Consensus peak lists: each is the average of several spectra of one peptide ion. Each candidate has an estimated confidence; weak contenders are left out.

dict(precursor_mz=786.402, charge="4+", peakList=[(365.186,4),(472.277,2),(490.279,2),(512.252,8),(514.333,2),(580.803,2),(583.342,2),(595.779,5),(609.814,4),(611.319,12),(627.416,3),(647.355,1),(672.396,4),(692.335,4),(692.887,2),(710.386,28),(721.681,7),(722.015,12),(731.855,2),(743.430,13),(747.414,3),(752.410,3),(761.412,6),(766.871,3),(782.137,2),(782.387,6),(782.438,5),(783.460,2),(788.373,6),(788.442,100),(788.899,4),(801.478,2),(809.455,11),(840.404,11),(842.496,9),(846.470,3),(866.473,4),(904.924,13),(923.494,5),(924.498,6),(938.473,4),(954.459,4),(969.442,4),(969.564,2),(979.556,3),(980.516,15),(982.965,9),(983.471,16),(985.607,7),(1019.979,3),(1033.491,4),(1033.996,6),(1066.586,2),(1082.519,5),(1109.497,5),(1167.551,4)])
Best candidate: NLHFVVVGGGPTGVEFAASLHDFVTEDLSK (prob. 99%)
Chemical formula: C143H216N36O44
Calculated monoisotopic mass: 3141.5771 Da
Bonds covered: 17 of 29
Assigned peaks:
mz,ion
365.186,b3
512.252,b4
580.803,b12-H2O^2
595.779,y10^2
611.319,b5
692.335,y6
710.386,b6
721.681,y20^3
722.015,y20^3+i
766.871,y14^2
782.137,precursor-NH3^4
782.387,precursor-NH3^4+i
809.455,b7
840.404,y15^2
866.473,b8
904.924,y16^2
923.494,b9
938.473,y8
954.459,y17^2
980.516,b10
982.965,y18^2
983.471,y18^2+i
1033.491,y19^2
1033.996,y19^2+i
1167.551,y23^2

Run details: The sample was obtained from Zea mays. Peptides were fragmented with CID.